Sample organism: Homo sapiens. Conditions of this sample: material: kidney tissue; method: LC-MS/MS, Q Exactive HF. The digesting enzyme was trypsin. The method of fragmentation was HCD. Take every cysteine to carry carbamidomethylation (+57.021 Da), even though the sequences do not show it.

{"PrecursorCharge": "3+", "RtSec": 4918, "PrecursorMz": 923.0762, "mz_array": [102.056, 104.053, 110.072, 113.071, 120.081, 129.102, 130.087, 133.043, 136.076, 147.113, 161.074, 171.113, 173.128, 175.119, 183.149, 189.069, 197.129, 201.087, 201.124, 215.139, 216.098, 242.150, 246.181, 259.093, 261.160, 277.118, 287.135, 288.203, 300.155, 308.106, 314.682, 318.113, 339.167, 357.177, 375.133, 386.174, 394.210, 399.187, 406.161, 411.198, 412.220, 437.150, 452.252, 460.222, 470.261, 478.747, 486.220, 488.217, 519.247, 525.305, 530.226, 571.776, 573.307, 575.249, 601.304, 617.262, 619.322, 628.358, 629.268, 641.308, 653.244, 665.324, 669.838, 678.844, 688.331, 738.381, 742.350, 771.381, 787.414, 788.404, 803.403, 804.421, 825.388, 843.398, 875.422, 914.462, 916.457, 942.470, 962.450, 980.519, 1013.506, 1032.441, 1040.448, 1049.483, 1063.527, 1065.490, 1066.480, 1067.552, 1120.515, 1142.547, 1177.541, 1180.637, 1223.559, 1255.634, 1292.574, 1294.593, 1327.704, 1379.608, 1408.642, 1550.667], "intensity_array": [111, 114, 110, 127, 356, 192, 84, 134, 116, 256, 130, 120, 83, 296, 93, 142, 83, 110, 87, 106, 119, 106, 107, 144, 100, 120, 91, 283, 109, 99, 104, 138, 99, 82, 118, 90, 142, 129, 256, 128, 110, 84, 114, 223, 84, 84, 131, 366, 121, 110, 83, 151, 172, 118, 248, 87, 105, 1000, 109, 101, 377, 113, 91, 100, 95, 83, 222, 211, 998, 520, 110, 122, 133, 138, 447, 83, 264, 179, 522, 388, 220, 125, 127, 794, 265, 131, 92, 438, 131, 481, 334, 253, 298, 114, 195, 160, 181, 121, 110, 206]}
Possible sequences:
- GMEGLISPTEAMGNSN[+0.9840]GASSSCPGWLR (firm, 99%)
Calculated monoisotopic mass: 2766.2048 Da
Precursor mass error: +0.7 ppm
Explained intensity: 37%
Protein: Serine/threonine-protein kinase Nek9 (NEK9, Q8TD19)
Organism: Homo sapiens
Fragment annotation: immonium E = 102.056 | immonium M = 104.053 | immonium C(cam) = 133.043 | a2 = 161.074 | y1 = 175.119 | b2 = 189.069 | internal GAS = 216.098 | y2 = 288.203 | internal EGL = 300.155 | y5^2 = 314.682 | b3 = 318.113 | b4 = 375.133 | internal PTEA = 399.187 | a5 = 460.222 | b5 = 488.217 | internal PTEAM = 530.226 | a6 = 573.307 | b6 = 601.304 | y5 = 628.358 | b7 = 688.331 | y7 = 875.422 | y8 = 962.450 | y20^2 = 1040.448 | y9 = 1049.483 | y10 = 1120.515 | y11 = 1177.541 | y12 = 1292.574 | y13 = 1379.608 | y15 = 1550.667